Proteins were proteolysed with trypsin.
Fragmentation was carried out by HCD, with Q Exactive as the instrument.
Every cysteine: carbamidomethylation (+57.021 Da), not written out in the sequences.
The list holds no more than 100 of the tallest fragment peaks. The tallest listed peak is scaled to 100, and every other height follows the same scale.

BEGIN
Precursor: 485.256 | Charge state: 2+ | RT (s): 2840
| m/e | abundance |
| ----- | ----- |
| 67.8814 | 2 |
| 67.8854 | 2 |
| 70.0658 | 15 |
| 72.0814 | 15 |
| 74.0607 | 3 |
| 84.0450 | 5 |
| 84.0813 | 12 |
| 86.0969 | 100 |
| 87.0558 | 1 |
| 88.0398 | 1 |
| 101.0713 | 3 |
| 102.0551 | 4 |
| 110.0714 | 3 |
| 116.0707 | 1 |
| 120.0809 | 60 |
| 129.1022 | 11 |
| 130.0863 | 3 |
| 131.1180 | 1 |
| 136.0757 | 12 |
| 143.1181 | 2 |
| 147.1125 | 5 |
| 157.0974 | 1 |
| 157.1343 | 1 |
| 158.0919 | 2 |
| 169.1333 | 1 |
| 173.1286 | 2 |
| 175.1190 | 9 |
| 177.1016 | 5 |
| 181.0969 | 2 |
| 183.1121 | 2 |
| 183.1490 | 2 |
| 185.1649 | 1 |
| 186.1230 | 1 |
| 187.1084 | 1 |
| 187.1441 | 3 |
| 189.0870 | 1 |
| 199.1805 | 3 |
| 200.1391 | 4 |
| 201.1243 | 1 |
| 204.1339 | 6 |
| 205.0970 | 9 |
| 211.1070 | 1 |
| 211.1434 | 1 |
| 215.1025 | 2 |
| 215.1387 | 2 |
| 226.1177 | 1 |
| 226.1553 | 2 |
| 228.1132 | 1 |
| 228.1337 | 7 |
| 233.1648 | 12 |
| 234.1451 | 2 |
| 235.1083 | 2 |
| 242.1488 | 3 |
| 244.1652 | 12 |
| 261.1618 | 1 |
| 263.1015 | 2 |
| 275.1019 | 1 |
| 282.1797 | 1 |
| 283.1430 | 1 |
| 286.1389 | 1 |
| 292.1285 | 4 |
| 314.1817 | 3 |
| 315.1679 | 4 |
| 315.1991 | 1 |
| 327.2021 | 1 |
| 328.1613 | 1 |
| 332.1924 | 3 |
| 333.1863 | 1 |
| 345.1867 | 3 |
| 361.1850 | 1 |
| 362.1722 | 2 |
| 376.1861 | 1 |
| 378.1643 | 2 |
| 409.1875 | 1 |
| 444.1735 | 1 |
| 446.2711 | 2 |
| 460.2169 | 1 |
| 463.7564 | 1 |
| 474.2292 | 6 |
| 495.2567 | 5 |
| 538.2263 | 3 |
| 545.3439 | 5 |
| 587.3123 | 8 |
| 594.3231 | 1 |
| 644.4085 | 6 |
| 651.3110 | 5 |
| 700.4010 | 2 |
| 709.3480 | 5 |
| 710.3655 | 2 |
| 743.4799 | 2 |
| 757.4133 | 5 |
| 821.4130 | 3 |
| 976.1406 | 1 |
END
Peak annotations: 86.0969 immonium L/I | 120.0809 immonium F | 72.0814 immonium V | 136.0757 immonium Y | 84.0813 immonium K-17 | 233.1648 a2 | 129.1022 y1-18 | 204.1339 y2 | 709.3480 y6 | 147.1125 y1 | 495.2567 y4 | 84.0450 immonium Q-17 | 315.1679 y3-17 | 292.1285 int(YQ) | 101.0713 immonium Q | 130.0863 y1-17 | 314.1817 y3-18 | 332.1924 y3 | 362.1722 int(FDV) | 378.1643 int(DVY) | 263.1015 int(FD) | 235.1083 int(FD-28) | 215.1025 int(DV) | 187.1084 y2-17 | 88.0398 immonium D | 186.1230 y2-18 | 376.1861 b3 | 261.1618 b2 | 594.3231 y5
First choice: LFDVYQGK
Assignment confidence: very high
PTMs: none | Formula: C46H68N10O13 | Calculated monoisotopic mass: 968.4967 Da | Bond coverage: 6 of 7 | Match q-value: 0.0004 | Measured neutral mass: 968.497 Da | Stretches of unproven order: L1-F2